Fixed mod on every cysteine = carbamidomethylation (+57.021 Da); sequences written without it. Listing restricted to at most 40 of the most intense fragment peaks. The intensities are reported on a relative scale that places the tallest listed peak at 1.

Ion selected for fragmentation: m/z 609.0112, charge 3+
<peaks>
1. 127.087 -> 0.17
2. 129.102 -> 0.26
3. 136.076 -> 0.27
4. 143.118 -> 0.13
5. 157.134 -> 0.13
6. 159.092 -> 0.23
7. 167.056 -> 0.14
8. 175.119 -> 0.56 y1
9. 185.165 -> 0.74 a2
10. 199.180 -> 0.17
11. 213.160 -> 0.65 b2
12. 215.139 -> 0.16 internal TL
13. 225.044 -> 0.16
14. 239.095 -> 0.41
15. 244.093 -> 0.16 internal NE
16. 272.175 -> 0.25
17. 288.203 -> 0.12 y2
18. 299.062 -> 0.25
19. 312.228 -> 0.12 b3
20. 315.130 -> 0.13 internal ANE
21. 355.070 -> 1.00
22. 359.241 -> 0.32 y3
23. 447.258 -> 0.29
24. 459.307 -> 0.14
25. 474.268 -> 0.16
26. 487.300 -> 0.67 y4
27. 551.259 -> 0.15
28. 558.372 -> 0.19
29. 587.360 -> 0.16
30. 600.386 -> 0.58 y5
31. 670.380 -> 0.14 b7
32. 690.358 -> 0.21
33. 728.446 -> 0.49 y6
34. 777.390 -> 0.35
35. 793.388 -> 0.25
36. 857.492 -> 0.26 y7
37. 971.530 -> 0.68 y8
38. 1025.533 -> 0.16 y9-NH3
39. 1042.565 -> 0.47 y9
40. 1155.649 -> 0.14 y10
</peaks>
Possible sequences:
1. IVVAGETLANEQIQALR	secure
Chemical formula: C79H137N23O26; Calculated monoisotopic mass: 1824.0105 Da; Cleavages seen: 12 of 16; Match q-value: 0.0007; Source protein: Phosphomannomutase/phosphoglucomutase (algC, P26276); Residues: 119-135; Neutral mass: 1824.012 Da; Residues the ladder does not order: I1-V2, A4-T7

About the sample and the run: Sample species: Pseudomonas aeruginosa BWHPSA046. Recorded for this sample: strain: PAO1; material: total cell lysate; extract: streptavidin enrichment of desthiobiotin-clicked proteins. Digestion enzyme: trypsin. Instrument = Q Exactive Plus. Note that fragments of known charge are reported as if singly charged.